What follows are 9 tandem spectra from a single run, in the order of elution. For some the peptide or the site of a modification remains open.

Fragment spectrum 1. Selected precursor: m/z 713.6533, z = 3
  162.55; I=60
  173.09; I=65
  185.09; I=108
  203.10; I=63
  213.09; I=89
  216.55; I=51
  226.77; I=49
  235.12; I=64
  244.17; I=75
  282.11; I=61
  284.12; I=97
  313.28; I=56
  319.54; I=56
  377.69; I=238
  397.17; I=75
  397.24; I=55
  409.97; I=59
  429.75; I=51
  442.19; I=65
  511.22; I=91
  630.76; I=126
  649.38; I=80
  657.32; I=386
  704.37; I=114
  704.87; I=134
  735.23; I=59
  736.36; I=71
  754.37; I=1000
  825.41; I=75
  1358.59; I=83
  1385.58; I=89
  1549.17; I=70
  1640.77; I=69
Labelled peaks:
173.09 internal TA
185.09 internal SP
203.10 a(2)+
213.09 b(2)-H2O+
235.12 internal PH
244.17 y(2)+
284.12 b(3)-H2O+
377.69 y(7)++
397.17 internal PPSD
442.19 b(5)-H2O+
511.22 internal PPSDN
657.32 y(6)+
736.36 y(7)-H2O+
754.37 y(7)+
825.41 y(8)+
1385.58 b(14)+
Candidates:
- ETAASPHSSEDTTAPPSDNPK (probable, 90%)
Molecular formula: C87H135N25O38; Protein: Large ribosomal subunit protein bL9m (mrpl9, A0A671W1T4); Order not fixed by the main ion series: E1-T13, P16-N19, P20-K21

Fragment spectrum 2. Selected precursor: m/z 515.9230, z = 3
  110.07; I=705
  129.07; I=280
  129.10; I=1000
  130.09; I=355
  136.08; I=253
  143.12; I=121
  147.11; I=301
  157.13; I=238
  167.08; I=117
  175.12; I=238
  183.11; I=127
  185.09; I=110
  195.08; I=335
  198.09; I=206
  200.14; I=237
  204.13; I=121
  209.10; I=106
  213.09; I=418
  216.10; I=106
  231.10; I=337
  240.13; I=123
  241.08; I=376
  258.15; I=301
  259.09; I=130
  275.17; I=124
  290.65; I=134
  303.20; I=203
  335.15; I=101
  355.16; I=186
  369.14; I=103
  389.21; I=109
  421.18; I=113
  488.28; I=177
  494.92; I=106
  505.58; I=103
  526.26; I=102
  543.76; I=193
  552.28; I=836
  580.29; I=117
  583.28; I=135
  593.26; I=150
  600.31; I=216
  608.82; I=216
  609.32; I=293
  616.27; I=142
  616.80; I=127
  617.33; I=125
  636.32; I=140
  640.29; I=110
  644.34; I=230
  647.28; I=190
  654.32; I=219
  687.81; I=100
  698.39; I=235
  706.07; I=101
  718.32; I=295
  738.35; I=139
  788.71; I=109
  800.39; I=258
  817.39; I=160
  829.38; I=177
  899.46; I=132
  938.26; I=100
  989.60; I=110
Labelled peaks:
129.10 y(1)-H2O+
130.09 y(1)-NH3+
147.11 y(1)+
231.10 a(2)+
241.08 b(2)-H2O+
258.15 y(2)-NH3+
259.09 b(2)+
275.17 y(2)+
389.21 y(3)+
488.28 y(4)+
543.76 y(9)-NH3++
552.28 y(9)++
608.82 y(10)++
609.32 y(10)++ isotope
617.33 y(5)+
644.34 y(11)++
Candidates:
- EEALSRDQEVNQK (secure, 99%)
Molecular formula: C62H104N20O26; Protein: Monocarboxylate transporter 10 (SLC16A10, A0A671U0U4); Order not fixed by the main ion series: S5-Q8

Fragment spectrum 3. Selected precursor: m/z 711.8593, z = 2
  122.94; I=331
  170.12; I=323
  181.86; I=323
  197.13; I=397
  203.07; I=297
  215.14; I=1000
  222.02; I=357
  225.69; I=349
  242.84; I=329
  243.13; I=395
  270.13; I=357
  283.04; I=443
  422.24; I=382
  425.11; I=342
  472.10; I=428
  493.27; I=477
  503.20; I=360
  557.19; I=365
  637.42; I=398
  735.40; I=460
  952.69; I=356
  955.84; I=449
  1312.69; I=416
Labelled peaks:
215.14 a(2)+
243.13 b(2)+
422.24 y(3)+
493.27 y(4)+
735.40 y(6)+
Candidates:
- ELTSEQLEAFQK (probable, 90%)
Molecular formula: C62H99N15O23; Protein: Isoleucine--tRNA ligase, cytoplasmic (IARS1, A0A671U5C9); Order not fixed by the main ion series: E1-L2, T3-Q6, L7-E8, F10-K12

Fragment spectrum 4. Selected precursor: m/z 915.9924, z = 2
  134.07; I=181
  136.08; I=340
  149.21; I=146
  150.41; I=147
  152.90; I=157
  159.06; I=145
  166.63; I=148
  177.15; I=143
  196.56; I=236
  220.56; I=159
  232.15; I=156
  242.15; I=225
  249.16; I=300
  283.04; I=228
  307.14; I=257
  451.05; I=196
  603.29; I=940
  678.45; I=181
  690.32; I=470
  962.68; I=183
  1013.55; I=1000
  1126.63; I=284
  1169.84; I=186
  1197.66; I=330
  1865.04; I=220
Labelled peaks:
136.08 imm. Y
242.15 internal LQ
249.16 a(2)+
307.14 y(2)+
603.29 y(5)+
690.32 y(6)+
1013.55 y(9)+
1126.63 y(10)+
1197.66 y(11)+
Candidates:
- YLQQTALPLLSPAQC(+57.02)K (probable, 90%)
Molecular formula: C82H135N21O24S; Order not fixed by the main ion series: Y1-T5, P8-L10, P12-Q14, C15-K16

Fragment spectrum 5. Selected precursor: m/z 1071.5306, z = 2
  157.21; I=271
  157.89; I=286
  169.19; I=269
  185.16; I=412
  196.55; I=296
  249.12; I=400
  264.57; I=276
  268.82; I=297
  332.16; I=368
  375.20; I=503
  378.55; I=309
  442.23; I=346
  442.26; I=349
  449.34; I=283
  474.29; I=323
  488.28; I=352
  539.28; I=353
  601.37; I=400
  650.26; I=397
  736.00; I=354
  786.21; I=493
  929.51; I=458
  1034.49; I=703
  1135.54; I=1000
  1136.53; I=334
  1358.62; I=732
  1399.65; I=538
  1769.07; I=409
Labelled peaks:
185.16 a(2)+
375.20 y(3)+
488.28 y(4)+
601.37 y(5)+
1034.49 y(9)+
1135.54 y(10)+
Candidates:
- LVTFTSMQVTGC(+57.02)ESLLNNK (probable, 90%)
Molecular formula: C91H152N24O31S2; Protein: UDP-glucuronosyltransferase (UGT1A1, A0A671XNX3); Order not fixed by the main ion series: L1-V9, G11-S14, N17-K19

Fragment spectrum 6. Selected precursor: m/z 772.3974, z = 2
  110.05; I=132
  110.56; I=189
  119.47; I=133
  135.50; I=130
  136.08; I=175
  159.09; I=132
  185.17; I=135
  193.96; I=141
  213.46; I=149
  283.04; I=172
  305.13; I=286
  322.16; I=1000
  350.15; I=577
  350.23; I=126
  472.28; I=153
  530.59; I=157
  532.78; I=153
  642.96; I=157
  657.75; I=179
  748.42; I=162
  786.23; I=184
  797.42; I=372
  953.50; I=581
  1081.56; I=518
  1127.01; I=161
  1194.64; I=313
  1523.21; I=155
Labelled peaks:
136.08 imm. Y
159.09 imm. W
322.16 a(2)+
350.15 b(2)+
797.42 y(7)+
953.50 y(9)+
1081.56 y(10)+
1194.64 y(11)+
Candidates:
- WYIQGVTSFVSTR (probable, 90%)
Molecular formula: C72H106N18O20; Protein: Proproteinase E-like (LOC115590847, A0A671WFH4); Order not fixed by the main ion series: W1-Y2, G5-V6, T7-R13

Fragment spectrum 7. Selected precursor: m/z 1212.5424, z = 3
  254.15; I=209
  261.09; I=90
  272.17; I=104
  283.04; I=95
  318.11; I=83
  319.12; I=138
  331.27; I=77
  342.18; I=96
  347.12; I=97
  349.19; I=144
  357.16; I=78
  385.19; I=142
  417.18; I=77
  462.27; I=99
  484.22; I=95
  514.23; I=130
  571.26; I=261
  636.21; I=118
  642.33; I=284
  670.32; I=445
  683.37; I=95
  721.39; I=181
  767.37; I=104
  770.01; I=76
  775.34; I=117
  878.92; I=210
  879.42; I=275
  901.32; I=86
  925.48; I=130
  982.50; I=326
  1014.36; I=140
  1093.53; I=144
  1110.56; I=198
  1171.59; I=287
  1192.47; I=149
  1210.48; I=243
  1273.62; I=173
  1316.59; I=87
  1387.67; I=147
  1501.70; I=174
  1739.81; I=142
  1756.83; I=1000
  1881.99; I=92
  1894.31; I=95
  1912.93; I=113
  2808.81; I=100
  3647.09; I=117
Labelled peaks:
254.15 internal VPG
261.09 internal ME
318.11 internal MEG
319.12 a(2)+
347.12 b(2)+
349.19 y(3)+
385.19 internal PGVM
462.27 y(4)+
484.22 internal PSANN
514.23 internal PGVME
571.26 internal PGVMEG
636.21 b(5)+
721.39 y(7)+
878.92 y(17)++
879.42 y(17)++ isotope
925.48 y(9)+
982.50 y(10)+
1014.36 b(8)+
1093.53 y(11)-NH3+
1110.56 y(11)+
1192.47 b(10)-H2O+
1210.48 b(10)+
1273.62 y(12)+
1387.67 y(13)+
1501.70 y(14)+
1739.81 y(17)-NH3+
1756.83 y(17)+
1912.93 y(19)+
Candidates:
- C(+57.02)WSSDTYNPVPGVMEGVPSANNYQGGFGTTLMAK (probable, 90%)
Molecular formula: C158H235N41O52S3; Protein: 3-hydroxyisobutyrate dehydrogenase (hibadha, A0A671Y5D6); Order not fixed by the main ion series: C1-W2, S3-D5, T6-N8, P9-V10, P11-E15, G16-V17, P18-A20, G26-F27, G28-T30, M32-K34

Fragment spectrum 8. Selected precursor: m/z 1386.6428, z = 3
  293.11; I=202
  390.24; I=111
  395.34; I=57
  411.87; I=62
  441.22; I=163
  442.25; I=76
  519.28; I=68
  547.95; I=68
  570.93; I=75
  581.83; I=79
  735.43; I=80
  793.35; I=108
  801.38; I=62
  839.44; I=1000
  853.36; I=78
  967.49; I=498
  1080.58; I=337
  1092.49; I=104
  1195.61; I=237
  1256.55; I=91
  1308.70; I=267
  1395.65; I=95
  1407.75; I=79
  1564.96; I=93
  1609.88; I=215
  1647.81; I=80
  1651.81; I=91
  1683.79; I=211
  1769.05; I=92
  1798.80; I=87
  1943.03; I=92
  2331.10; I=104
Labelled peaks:
293.11 internal YE
390.24 b(3)+
441.22 y(3)+
519.28 b(4)+
793.35 b(6)+
839.44 y(7)+
967.49 y(8)+
1080.58 y(9)+
1092.49 b(9)+
1195.61 y(10)+
1308.70 y(11)+
1395.65 y(26)++
1407.75 y(12)+
2331.10 y(22)+
Candidates:
- LLYEC(+57.02)NPMAYIMEQAGGM(+15.99)ATTGSMNVLDIQPTSIHER (uncertain, 40%)
- LLYEC(+57.02)NPMAYIMEQAGGMATTGSM(+15.99)NVLDIQPTSIHER (outside chance, 35%)
- LLYEC(+57.02)NPMAYIM(+15.99)EQAGGMATTGSMNVLDIQPTSIHER (outside chance, 10%)
Protein: Fructose-1,6-bisphosphatase 1 (fbp1b, A0A671VE97)

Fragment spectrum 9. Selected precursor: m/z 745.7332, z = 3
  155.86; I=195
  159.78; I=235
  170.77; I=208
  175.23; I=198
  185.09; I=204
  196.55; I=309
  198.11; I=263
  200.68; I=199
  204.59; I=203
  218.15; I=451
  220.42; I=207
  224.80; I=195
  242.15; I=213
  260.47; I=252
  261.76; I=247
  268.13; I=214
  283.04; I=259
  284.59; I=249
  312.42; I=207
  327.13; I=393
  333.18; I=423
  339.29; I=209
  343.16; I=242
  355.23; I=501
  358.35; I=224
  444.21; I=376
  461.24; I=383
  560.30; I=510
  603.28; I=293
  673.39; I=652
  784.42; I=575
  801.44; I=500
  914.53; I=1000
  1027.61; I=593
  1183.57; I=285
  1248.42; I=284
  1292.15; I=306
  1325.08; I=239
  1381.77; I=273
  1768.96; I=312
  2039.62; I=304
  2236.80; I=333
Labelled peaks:
218.15 y(2)+
242.15 internal LQ
327.13 b(4)-NH3+
333.18 y(3)+
343.16 internal VQD
355.23 internal LLQ
444.21 y(4)-NH3+
461.24 y(4)+
560.30 y(5)+
603.28 b(6)-NH3+
673.39 y(6)+
784.42 y(7)-NH3+
801.44 y(7)+
914.53 y(8)+
1027.61 y(9)+
Candidates:
- QSGAYLTTTEGVLLQLVQDAK (probable, 90%)
Molecular formula: C98H163N25O34; Protein: Isochorismatase domain containing 2 (ISOC2, A0A671WEM9); Order not fixed by the main ion series: Q1-V12, A20-K21

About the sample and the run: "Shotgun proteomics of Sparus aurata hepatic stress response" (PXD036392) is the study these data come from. Sample: Sparus aurata. Recorded for this sample: material: liver; trial: net handling; time: 45 days. The digesting enzyme was trypsin. Which instrument? Q Exactive.